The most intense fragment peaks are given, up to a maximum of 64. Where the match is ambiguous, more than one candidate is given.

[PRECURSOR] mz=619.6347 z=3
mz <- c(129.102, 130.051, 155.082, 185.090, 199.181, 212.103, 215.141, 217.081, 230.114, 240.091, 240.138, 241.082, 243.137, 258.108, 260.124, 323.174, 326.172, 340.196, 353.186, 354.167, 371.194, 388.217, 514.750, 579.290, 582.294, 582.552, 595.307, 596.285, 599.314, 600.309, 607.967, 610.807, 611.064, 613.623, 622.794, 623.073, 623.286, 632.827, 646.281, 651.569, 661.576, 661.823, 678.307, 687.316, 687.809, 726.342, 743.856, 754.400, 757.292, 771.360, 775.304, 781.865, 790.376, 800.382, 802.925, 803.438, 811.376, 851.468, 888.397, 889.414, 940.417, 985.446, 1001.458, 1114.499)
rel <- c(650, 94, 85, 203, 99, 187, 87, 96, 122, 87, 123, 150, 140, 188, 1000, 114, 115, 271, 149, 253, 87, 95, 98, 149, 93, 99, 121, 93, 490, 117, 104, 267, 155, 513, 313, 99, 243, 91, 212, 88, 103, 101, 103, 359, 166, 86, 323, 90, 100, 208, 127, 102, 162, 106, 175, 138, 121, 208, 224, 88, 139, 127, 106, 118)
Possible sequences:
  QEILESEEKGDPNKPSG - near certain
Molecular formula: C77H125N21O32
Calculated mass: 1855.8800 Da
Matched intensity: 63%
Neutral mass: 1855.882 Da
Marked peaks:
y3 260.124
y4 388.217
y6 599.314
y8 771.360
y10++ 514.750
y11++ 579.290
y12++ 622.794
y13++ 687.316
y14++ 743.856
y15++ 800.382
b2 258.108
b3 371.194
b12++ 678.307
y6-NH3 582.294
b2-H2O 240.091
b2-NH3 241.082
b3-H2O 353.186
b3-NH3 354.167
b5-H2O 595.307
b5-NH3 596.285
b7-H2O 811.376
b8-H2O 940.417
b13-H2O++ 726.342
b14-H2O++ 790.376
a2 230.114
precursor-H2O+++ 613.623
int PS 185.090
int PN 212.103
int EI-CO 215.141
int ES 217.081
int EI 243.137
int PNK 340.196
y6 13C 600.309
y12++ 13C 623.286
y13++ 13C 687.809

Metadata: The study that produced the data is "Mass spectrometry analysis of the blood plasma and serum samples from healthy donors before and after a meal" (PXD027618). organism=Homo sapiens. Sample conditions: material: blood serum; clinical group: healthy; extract: endogenous peptides (below 10 kDa ultrafiltrate, C18 desalted). These are peptides measured without any protease digest. Measured on Q Exactive HF.